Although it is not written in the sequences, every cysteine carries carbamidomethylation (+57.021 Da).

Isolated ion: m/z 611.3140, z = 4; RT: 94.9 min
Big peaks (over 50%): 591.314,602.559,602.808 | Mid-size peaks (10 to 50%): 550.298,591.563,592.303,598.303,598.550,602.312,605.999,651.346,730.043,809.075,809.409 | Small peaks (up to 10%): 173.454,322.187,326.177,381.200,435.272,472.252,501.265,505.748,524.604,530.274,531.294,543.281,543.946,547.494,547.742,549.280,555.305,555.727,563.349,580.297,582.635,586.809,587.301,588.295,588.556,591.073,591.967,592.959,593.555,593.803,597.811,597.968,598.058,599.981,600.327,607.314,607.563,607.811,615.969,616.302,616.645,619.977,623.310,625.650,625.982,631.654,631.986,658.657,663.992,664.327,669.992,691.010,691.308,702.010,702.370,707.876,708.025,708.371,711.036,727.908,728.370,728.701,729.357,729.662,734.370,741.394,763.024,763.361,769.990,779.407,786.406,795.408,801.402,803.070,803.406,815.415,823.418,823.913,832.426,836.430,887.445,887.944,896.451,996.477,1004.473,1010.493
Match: QIIIEANDRHLESSGQTDIFR
Certainty: 90%
Elemental formula: C104H168N32O36 | Error: -1.2 ppm | Backbone bonds with an ion: 9 of 20 | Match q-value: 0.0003 | Neutral mass: 2441.227 Da | Stretches of unproven order: Q1-I2, I3-E5, A6-E12, F20-R21
Identified fragments: y5+ (651.346), y4+ (550.298), y3+ (435.272), y19+++ (734.370), y2+ (322.187), b17+++ isotope (631.986), b15++ (832.426), b16++ (896.451), b15-NH3++ (823.913), b16+++ (597.968), y5++ (326.177), b17+++ (631.654), y16+++ isotope (616.302), b18+++ (669.992), y6+ (779.407), y7+ (836.430), b12-NH3++ (708.371), b16-H2O++ (887.445), b14-NH3++ (795.408), b12-H2O++ (707.876), y16+++ (615.969), y9+ (1010.493), b10-NH3++ (587.301), b15-H2O++ (823.418), y6-H2O++ (381.200), y9++ (505.748), b10-H2O++ (586.809)

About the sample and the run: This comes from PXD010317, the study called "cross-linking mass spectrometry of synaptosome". The sample originates from Mus musculus. Sample details: run type: fraction series; strain: C57BL/6; material: hippocampus; extract: synaptosome fraction; treatment: DSSO cross-linking; fraction: SCX fraction 18. The peptides come from proteins digested with trypsin. Acquisition details: instrument LTQ Orbitrap Elite, fragmentation CID.